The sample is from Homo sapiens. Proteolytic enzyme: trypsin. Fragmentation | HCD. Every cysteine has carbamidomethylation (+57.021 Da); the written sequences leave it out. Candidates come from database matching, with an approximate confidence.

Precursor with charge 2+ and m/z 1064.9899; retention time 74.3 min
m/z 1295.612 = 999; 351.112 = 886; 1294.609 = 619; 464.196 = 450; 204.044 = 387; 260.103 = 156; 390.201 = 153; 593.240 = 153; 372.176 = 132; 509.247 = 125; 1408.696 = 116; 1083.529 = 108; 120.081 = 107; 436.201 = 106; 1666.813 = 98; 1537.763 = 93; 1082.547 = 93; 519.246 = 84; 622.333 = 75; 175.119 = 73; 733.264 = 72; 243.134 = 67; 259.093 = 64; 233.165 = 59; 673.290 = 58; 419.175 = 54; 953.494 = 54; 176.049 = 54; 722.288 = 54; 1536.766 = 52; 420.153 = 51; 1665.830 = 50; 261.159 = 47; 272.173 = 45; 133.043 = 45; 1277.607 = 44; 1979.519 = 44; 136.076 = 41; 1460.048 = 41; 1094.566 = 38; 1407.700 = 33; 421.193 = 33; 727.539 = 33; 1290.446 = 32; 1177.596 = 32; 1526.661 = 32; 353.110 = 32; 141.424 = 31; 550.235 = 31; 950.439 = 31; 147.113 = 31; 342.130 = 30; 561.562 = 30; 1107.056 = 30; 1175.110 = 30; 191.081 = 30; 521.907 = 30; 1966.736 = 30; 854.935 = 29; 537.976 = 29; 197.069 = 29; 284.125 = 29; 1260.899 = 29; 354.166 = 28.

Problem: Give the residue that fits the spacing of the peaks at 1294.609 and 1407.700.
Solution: Between the peaks lies a gap of 113.091, matching leucine or isoleucine (L/I), for which the residue mass is 113.084.

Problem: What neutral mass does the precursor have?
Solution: Evaluating 2 × (m/z − 1.00728) gives 2127.965 Da.

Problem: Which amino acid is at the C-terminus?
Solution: Arginine (R).

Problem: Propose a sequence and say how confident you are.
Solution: {"[+43.0058]-CFIEEIPDETMVIGNYR": "99%"}

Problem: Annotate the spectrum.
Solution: 120.08 (immonium F); 133.04 (immonium C(cam)); 136.08 (immonium Y); 175.12 (y1); 176.05 (a1); 204.04 (b1); 233.17 (int. FI-CO); 243.13 (int. IE); 259.09 (int. EE); 261.16 (int. FI); 342.13 (int. PDE); 351.11 (b2); 354.17 (int. IEE-H2O); 372.18 (int. IEE); 390.20 (int. FIE); 436.20 (a3); 464.20 (b3); 509.25 (y4); 519.25 (int. FIEE); 593.24 (b4); 622.33 (y5); 673.29 (int. PDETMV); 722.29 (b5); 953.49 (y8); 1082.55 (y9); 1277.61 (y11-NH3); 1294.61 (y11); 1407.70 (y12)

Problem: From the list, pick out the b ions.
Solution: b1, b2, b3, b4 and b5.

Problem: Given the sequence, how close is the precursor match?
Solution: The m/z should be 1064.9875 in theory, so the error is +2.2 ppm.

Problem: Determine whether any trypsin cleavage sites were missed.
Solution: There are none.

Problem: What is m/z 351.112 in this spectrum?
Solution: Ion: b2. m/z: 351.112. Corresponds to the first 2 residues (CF), charge 1+.